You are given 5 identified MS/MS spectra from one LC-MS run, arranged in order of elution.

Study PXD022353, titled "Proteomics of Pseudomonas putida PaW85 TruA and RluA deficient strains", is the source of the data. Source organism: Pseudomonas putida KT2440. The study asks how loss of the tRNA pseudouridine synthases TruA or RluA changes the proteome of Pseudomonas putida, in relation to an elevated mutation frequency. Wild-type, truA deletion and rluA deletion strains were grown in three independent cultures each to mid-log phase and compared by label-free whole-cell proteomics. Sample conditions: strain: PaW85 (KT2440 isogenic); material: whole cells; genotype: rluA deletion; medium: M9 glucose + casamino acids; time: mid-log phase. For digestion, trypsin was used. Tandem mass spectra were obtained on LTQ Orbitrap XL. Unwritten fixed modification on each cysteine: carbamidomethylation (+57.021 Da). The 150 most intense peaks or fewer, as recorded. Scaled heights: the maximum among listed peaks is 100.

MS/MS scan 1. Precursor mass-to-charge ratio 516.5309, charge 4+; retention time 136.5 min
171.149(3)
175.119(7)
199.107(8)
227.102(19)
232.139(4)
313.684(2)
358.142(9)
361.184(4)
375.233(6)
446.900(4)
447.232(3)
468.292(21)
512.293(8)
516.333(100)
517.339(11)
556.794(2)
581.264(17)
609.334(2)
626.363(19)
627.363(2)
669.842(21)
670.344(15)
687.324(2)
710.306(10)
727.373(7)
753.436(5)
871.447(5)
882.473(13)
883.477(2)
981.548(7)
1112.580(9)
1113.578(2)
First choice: VVKGNQVPEMVEQLHSIR - high
Formula: C89H151N27O27S; Theoretical neutral mass: 2062.0993 Da; Mass error: -2.3 ppm; Cleavages seen: 9 of 17; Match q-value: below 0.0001; Observed mass: 2062.094 Da; Stretches of unproven order: V1-Q6, P8-E9, Q13-L14, S16-I17
Explained peaks:
171.149,a2
175.119,y1
199.107,internal PE-28
227.102,internal PE
313.684,b6^2
358.142,internal PEM
375.233,y3
446.900,y11^3
447.232,y11^3 isotope
512.293,y4
556.794,y9^2
609.334,b6-17
626.363,b6
627.363,b6 isotope
669.842,y11^2
670.344,y11^2 isotope
753.436,y6
882.473,y7
883.477,y7 isotope
981.548,y8
1112.580,y9
1113.578,y9 isotope
Probable co-eluting peptide: LALHEYLEGYEGR, 3+, precursor 517.26. Ions: y2 232.139, y3 361.184, y5 581.264, y6 710.306, b6 727.373

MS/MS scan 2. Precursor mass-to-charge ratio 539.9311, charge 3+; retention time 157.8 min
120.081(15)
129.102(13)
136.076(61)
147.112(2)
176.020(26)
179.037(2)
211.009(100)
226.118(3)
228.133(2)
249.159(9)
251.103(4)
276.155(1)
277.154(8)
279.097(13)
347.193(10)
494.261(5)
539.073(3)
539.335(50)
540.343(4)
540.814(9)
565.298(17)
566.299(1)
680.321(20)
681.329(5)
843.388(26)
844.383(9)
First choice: IYVQDGVYDAFAEK - high
Formula: C75H108N16O24; Theoretical neutral mass: 1616.7722 Da; Mass error: -0.5 ppm; Cleavages seen: 8 of 13; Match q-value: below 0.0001; Observed mass: 1616.771 Da; Stretches of unproven order: I1-Y2, V3-V7
Explained peaks:
120.081,immonium F
129.102,y1-18
136.076,immonium Y
147.112,y1
228.133,internal VQ
249.159,a2
251.103,internal YD-28
276.155,y2
277.154,b2
279.097,internal YD
347.193,y3
494.261,y4
565.298,y5
566.299,y5 isotope
680.321,y6
681.329,y6 isotope
843.388,y7
844.383,y7 isotope

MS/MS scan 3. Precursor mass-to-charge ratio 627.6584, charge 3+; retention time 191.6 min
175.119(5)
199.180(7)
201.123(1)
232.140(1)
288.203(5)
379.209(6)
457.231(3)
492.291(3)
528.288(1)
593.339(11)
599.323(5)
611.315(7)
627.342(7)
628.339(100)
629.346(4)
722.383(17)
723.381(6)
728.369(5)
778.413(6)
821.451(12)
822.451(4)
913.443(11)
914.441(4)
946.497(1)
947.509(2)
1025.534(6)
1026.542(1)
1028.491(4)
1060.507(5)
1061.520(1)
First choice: TRAQAAEQGFVETLFGR - high
Formula: C82H129N25O26; Theoretical neutral mass: 1879.9541 Da; Mass error: -0.4 ppm; Cleavages seen: 12 of 16; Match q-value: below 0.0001; Observed mass: 1879.953 Da; Stretches of unproven order: T1-A5
Explained peaks:
175.119,y1
232.140,y2
379.209,y3
457.231,b9^2
492.291,y4
528.288,b5
593.339,y5
599.323,b6
722.383,y6
723.381,y6 isotope
728.369,b7
821.451,y7
822.451,y7 isotope
913.443,b9
914.441,b9 isotope
1025.534,y9
1026.542,y9 isotope
1060.507,b10

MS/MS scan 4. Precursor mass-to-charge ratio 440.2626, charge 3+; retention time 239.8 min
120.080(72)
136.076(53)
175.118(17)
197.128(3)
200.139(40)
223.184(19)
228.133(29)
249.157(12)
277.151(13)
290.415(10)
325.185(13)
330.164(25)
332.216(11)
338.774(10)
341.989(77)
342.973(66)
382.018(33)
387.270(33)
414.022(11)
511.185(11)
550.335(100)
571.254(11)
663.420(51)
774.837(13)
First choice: NISELVIYLVR - high
Formula: C61H103N15O17; Theoretical neutral mass: 1317.7656 Da; Mass error: +0.3 ppm; Cleavages seen: 5 of 10; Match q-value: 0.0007; Observed mass: 1317.766 Da; Stretches of unproven order: N1-I2, S3-V6, L9-V10
Explained peaks:
136.076,immonium Y
175.118,y1
200.139,a2
228.133,b2
330.164,internal ISE
332.216,y5^2
387.270,y3
550.335,y4
663.420,y5

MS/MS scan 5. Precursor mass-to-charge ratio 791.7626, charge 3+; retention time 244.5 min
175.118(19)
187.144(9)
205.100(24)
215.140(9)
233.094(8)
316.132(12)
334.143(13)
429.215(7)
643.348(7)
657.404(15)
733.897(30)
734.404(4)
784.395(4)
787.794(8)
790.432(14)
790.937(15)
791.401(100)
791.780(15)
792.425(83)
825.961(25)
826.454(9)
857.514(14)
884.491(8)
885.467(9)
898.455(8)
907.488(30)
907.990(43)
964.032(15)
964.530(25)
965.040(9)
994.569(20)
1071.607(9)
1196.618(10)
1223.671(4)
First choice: TMTILYALGWTQHSIGAQIIR - high
Formula: C108H173N29O29S; Theoretical neutral mass: 2372.2675 Da; Mass error: -0.6 ppm; Cleavages seen: 11 of 20; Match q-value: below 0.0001; Observed mass: 2372.266 Da; Stretches of unproven order: T1-M2, L5-Y6, A7-L8, T11-Q12, S14-I15, G16-I20
Explained peaks:
175.118,y1
187.144,internal TI-28
205.100,a2
215.140,internal TI
233.094,b2
316.132,b3-18
334.143,b3
429.215,b4-18
657.404,y6
733.897,y13^2
734.404,y13^2 isotope
825.961,y15^2
857.514,y8
907.488,b8
964.032,y17^2
964.530,b9
994.569,y9
1223.671,y11